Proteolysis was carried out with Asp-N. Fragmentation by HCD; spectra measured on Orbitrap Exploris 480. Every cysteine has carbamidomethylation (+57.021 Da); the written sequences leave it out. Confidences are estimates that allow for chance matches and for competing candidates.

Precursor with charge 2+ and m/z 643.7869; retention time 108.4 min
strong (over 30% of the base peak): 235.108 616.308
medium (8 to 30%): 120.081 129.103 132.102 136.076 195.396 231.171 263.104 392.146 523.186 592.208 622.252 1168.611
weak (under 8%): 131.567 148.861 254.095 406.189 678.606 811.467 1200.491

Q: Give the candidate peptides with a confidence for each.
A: DFEMVSESMVL (very high, 99%)

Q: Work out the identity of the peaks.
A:
235.108  a2
392.146  b3
132.102  y1
263.104  b2
231.171  y2
523.186  b4
622.252  b5
120.081  F immonium

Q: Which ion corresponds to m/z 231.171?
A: What appears at m/z 231.171 is y2, namely the last 2 residues (VL), charge 1+.

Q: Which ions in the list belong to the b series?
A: b2, b3, b4 and b5.

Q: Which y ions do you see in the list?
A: y1 and y2.